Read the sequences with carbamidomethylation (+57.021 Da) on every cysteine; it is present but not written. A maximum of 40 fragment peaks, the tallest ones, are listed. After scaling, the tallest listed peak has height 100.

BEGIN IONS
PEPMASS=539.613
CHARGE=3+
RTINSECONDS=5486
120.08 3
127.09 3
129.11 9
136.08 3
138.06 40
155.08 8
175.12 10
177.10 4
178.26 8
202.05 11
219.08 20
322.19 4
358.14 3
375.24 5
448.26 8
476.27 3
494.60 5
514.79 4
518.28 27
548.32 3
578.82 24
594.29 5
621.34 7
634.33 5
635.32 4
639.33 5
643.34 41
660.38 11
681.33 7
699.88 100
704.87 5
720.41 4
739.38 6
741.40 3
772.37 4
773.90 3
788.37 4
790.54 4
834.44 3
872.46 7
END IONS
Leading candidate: AM[Oxidation]IEQRPDWVLSR, 99%
Molecular formula: C70H113N21O21S
Explained intensity: 60%
Backbone bonds with an ion: 8 of 12
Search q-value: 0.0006
Source protein: Isoleucine--tRNA ligase (ileS, Q2KBZ3)
Position in protein: 494-506
Neutral mass: 1615.817 Da
Order not fixed by the main ion series: A1-M2, P7-D8, W9-V10, L11-S12
Fragment annotation: b2-CH4SO 155.08, y1 175.12, b2 219.08, y3 375.24, y8++ 514.79, precursor-CH4SO+++ 518.28, y9++ 578.82, y10-H2O++ 634.33, y10++ 643.34, y5 660.38, y11++ 699.88, y7 872.46

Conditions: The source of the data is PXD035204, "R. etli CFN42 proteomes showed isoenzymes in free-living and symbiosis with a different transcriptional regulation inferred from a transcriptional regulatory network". Species of origin: Rhizobium etli CFN 42. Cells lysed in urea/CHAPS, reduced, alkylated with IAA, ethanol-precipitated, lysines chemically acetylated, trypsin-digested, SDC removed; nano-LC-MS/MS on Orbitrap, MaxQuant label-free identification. Conditions of this sample: strain: CFN42; material: free-living cells; setting: free-living culture; time: 6 h growth; medium: minimal medium with ammonium chloride and succinate. The protease used was trypsin. Instrument used: LTQ. Fragmentation used: HCD.